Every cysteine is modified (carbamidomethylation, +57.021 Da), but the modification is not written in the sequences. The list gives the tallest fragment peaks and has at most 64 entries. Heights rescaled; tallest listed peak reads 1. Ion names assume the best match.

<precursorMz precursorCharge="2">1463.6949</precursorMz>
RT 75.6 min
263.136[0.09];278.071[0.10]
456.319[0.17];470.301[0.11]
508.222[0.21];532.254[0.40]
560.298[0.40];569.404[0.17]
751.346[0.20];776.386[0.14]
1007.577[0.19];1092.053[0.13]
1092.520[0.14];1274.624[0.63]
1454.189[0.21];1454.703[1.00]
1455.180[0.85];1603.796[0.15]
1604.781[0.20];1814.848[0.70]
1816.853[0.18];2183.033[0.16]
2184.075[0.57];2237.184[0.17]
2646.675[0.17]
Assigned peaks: 1454.703 precursor-NH3^2, 1814.848 y17, 1274.624 y12, 532.254 y4, 1454.189 precursor-H2O^2, 508.222 b5-NH3, 2183.033 y21, 1603.796 y15, 776.386 y6, 1092.053 y21^2
Potential peptides:
- QPMPASMPGTLPNPTMPGSSAVLMPMER at M+1, 60%

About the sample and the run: The biological material was derived from Homo sapiens. The sample: strain: U2OS; treatment: hydroxyurea; time: 2 h; extract: His10-SUMO-2 conjugate purification (denaturing). Proteolysis: trypsin. The method of fragmentation was HCD.